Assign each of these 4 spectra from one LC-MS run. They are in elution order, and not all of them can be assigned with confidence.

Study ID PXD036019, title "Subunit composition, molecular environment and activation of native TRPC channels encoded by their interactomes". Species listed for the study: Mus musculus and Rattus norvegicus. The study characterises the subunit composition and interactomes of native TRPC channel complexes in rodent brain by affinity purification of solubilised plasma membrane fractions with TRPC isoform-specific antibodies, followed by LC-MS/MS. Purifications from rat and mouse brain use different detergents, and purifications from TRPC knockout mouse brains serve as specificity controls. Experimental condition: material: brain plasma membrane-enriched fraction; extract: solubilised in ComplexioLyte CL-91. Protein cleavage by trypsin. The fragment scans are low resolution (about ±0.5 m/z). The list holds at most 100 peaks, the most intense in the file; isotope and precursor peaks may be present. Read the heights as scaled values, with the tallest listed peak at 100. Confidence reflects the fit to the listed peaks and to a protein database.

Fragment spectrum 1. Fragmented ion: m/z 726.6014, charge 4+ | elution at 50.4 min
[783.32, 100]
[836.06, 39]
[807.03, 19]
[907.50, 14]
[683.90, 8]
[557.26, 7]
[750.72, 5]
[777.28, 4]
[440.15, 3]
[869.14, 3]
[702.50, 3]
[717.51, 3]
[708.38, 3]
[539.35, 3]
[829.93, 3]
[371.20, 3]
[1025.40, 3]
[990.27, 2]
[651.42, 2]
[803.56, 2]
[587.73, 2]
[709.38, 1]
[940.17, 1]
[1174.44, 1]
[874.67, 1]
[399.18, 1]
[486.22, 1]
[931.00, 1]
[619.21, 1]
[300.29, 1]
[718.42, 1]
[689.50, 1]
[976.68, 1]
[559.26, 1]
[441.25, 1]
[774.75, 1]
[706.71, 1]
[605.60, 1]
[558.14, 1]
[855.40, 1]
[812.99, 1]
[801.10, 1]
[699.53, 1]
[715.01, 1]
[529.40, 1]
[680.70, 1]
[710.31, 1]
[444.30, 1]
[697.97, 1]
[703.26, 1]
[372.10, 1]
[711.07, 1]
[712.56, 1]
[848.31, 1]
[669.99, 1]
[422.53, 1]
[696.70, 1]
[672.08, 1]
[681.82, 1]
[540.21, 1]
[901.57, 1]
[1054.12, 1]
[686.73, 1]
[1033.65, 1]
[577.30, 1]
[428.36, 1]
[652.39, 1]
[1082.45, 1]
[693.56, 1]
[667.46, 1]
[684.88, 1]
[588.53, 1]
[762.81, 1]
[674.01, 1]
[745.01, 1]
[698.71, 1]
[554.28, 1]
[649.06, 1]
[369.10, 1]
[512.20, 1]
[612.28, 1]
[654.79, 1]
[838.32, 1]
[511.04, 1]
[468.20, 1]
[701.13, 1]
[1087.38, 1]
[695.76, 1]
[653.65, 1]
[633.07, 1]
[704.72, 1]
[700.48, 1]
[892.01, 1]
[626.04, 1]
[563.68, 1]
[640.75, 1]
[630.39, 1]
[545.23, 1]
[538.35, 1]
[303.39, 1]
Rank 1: LADVSAPSGGPPPPHS[+79.9663]PYSGPPSRGSPVR (toss-up); LADVSAPSGGPPPPHSPYSGPPSRGS[+79.9663]PVR (long shot); LADVSAPSGGPPPPHSPYSGPPS[+79.9663]RGSPVR (long shot); LADVSAPS[+79.9663]GGPPPPHSPYSGPPSRGSPVR (long shot)
Fragment ions under the best match: 683.90 is y19^3+, 783.32 is y23^3+, 807.03 is y24^3+ +A, 836.06 is y25^3+ +S, 907.50 is y27^3+ +DV, 557.26 is b6, 440.15 is y4-18, 539.35 is b6-18, 441.25 is y4-18 isotope, 540.21 is b6-18 isotope, 558.14 is b6 isotope

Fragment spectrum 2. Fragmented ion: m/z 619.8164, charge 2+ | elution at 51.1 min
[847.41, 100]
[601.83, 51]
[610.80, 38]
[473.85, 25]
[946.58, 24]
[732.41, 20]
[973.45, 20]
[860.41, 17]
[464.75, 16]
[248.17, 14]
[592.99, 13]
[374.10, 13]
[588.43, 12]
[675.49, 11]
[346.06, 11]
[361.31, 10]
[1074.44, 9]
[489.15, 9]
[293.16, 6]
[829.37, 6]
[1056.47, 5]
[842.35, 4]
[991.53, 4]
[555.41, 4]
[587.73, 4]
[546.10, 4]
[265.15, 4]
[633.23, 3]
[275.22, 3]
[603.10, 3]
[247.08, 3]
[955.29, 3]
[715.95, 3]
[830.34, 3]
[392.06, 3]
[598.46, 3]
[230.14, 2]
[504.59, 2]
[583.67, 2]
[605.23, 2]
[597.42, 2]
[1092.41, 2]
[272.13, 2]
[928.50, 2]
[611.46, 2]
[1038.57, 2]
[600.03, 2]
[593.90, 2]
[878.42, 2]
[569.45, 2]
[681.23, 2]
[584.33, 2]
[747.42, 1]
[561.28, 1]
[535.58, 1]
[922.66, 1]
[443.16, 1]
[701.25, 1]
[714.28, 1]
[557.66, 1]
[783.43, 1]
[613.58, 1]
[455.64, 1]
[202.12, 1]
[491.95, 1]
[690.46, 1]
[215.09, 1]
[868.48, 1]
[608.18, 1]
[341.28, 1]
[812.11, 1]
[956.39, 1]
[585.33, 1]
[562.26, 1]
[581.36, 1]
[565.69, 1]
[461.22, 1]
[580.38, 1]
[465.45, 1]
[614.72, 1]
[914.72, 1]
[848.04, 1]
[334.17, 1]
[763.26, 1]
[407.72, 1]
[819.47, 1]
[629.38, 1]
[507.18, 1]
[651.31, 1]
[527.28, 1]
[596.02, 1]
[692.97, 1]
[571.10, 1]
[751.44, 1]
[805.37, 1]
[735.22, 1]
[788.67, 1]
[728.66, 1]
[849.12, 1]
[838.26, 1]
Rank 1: EYVN[+0.9840]GSNLITK (near certain)
Precursor mass error: -0.6 ppm
Matched intensity: 62%
Fragment ions: 248.17 is y2 +TK, 361.31 is y3 +I, 588.43 is y5 +NL, 675.49 is y6 +S, 732.41 is y7 +G, 847.41 is y8 +N[+0.9840], 946.58 is y9 +V, 473.85 is y9^2+, 555.41 is y10^2+ +Y, 293.16 is b2 +EY, 991.53 is b9, 230.14 is y2-18, 275.22 is b2-18, 374.10 is b3-18, 489.15 is b4-18, 633.23 is b6-18, 860.41 is b8-18, 973.45 is b9-18, 1074.44 is b10-18, 265.15 is a2, 610.80 is prec-18^2+

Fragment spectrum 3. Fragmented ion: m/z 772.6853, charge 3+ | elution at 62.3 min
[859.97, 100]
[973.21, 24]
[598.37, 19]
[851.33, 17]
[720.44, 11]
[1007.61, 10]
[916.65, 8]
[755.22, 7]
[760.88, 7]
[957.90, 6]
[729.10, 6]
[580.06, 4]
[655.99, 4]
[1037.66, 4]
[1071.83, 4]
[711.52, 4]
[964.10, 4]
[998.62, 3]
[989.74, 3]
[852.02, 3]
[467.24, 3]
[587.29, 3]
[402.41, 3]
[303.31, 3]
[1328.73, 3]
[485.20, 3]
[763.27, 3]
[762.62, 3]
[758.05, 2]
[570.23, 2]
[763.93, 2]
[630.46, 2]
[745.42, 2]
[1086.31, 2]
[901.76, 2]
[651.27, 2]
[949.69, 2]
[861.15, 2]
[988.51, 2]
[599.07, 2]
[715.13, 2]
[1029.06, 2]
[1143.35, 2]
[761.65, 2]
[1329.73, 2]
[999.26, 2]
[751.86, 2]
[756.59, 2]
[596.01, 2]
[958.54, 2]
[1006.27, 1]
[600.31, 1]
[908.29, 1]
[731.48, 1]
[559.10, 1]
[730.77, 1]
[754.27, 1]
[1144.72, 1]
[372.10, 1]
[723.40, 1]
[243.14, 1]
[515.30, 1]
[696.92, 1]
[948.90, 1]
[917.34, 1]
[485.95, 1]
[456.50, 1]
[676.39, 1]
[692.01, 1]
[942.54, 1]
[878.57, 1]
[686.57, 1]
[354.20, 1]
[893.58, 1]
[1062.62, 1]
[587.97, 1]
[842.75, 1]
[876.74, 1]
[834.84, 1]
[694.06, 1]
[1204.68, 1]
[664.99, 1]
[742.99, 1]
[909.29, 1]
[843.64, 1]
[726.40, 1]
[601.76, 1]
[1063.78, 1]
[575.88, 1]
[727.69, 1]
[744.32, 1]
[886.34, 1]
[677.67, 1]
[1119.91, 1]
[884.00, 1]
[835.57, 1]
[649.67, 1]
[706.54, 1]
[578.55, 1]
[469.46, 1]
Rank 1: EIELLC[+47.9847]QEHGQENDDLVQR (very likely)
Precursor mass error: +0.2 ppm
Matched intensity: 65%
Fragment ions: 303.31 is y2 +QR, 402.41 is y3 +V, 630.46 is y5 +DL, 745.42 is y6 +D, 587.29 is y10^2+, 859.97 is y14^2+, 916.65 is y15^2+ +L, 973.21 is y16^2+ +L, 1037.66 is y17^2+ +E, 485.20 is b4, 598.37 is b5 +L, 1328.73 is b11, 901.76 is b15^2+, 957.90 is b16^2+ +L, 1007.61 is b17^2+ +V, 1071.83 is b18^2+ +Q, 711.52 is y12-18^2+, 964.10 is y16-18^2+, 998.62 is b17-18^2+, 720.44 is y12^2+ or b12-18^2+, 851.33 is y14-18^2+ or y14-17^2+, 1329.73 is b11 isotope

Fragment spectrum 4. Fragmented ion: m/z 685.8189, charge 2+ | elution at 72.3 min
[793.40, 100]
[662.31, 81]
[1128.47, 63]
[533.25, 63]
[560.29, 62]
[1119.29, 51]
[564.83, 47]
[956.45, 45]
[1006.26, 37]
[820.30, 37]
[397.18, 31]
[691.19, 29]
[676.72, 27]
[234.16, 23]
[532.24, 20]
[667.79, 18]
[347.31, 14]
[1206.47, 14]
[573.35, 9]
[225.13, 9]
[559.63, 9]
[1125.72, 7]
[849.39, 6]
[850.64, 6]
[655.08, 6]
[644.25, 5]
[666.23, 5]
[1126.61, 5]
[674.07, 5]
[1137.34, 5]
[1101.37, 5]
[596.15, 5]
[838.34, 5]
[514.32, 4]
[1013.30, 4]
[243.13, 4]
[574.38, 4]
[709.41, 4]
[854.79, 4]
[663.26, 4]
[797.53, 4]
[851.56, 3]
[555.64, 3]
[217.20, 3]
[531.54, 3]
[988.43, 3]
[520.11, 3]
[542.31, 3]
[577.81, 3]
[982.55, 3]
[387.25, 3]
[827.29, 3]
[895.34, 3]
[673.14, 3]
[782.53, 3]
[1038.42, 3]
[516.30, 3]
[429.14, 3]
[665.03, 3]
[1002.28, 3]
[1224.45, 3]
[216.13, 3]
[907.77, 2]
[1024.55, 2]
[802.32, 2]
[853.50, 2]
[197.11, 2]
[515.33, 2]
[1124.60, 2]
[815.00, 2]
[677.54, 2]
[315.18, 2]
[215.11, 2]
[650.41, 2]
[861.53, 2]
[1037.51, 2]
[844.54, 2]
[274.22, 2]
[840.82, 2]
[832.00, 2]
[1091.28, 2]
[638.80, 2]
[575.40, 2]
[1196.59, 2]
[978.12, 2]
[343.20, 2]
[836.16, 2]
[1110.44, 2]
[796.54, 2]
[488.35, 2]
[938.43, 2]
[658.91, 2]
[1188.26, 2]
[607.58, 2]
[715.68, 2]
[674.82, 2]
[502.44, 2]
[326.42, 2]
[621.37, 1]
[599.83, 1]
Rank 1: ELN[+0.9840]GYMEWISK (near certain)
Precursor mass error: +0.6 ppm
Matched intensity: 67%
Fragment ions: 234.16 is y2 +SK, 347.31 is y3 +I, 533.25 is y4 +W, 662.31 is y5 +E, 793.40 is y6 +M, 956.45 is y7 +Y, 1128.47 is y9 +N[+0.9840]G, 564.83 is y9^2+, 243.13 is b2 +EL, 709.41 is b6, 838.34 is b7 +E, 1024.55 is b8 +W, 1224.45 is b10 +IS, 216.13 is y2-18, 217.20 is y2-17, 516.30 is y4-17, 644.25 is y5-18, 225.13 is b2-18, 560.29 is b5-18, 691.19 is b6-18, 820.30 is b7-18, 1206.47 is b10-18, 215.11 is a2, 387.25 is a4, 397.18 is b4-18 or y6^2+, 676.72 is prec-18^2+, 663.26 is y5 isotope